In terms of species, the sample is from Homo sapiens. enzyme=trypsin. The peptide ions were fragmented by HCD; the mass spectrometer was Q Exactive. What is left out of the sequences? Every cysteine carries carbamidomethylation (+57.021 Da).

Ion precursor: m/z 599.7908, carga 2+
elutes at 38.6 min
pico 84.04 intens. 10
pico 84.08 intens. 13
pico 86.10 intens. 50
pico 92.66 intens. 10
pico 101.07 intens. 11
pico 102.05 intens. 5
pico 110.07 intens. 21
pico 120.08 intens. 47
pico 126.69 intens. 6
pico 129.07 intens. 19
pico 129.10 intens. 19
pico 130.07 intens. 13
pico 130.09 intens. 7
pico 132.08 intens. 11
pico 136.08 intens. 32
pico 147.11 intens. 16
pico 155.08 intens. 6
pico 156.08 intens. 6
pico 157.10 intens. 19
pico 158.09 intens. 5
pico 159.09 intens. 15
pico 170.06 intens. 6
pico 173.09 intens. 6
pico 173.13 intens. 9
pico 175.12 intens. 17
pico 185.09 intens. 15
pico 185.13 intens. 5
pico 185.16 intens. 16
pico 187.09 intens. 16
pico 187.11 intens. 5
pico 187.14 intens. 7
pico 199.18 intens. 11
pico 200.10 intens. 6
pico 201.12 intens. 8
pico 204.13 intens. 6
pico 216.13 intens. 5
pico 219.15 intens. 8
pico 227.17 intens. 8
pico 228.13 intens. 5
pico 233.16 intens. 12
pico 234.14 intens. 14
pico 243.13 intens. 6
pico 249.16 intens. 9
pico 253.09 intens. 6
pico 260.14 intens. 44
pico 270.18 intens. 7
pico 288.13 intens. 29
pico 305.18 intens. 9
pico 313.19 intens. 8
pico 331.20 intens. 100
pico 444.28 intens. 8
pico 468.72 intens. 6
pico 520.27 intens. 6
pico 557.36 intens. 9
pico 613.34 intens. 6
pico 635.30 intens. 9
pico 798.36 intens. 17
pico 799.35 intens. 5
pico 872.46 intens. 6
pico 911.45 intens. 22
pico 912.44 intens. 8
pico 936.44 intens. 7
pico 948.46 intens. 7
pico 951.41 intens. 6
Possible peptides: {"TWLYDNTTGK": 0.99}
PTMs: none
Chemical formula: C54H79N13O18
Theoretical neutral mass: 1197.5666 Da
Mass error: +0.4 ppm
Explained intensity: 34%
Taxon: Homo sapiens
Measured neutral mass: 1197.567 Da
Ion assignments:
84.08 imm. K-17
86.10 imm. L/I
129.10 y1-18
130.09 y1-17
136.08 imm. Y
147.11 y1
159.09 imm. W
187.11 y2-17
204.13 y2
260.14 a2
288.13 b2
305.18 y3
520.27 y5
635.30 y6
798.36 y7
911.45 y8